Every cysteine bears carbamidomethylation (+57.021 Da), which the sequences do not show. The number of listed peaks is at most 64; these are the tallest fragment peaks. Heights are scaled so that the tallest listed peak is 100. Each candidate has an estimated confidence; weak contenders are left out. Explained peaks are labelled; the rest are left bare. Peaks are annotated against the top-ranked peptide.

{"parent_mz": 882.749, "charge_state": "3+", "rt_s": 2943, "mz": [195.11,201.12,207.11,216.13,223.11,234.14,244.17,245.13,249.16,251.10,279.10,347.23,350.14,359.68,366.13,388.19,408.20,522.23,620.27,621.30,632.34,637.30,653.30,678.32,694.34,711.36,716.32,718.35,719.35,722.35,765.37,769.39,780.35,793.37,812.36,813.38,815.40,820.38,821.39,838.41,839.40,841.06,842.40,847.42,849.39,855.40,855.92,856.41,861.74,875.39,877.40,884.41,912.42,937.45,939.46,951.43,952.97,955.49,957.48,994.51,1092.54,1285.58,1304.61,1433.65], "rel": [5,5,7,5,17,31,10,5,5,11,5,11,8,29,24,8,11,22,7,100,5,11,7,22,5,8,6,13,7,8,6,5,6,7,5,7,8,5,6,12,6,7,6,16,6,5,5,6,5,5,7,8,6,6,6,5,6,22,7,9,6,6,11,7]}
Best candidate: unidentified
Measured neutral mass: 2645.225 Da

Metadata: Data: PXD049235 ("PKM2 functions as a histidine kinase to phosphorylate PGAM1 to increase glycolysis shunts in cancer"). This one is from Homo sapiens. The sample: strain: A549; material: cells; extract: PGAM1 immunoprecipitate, in-gel digest. Enzyme used for proteolysis: trypsin. Recorded with HCD fragmentation (instrument: Q Exactive HF).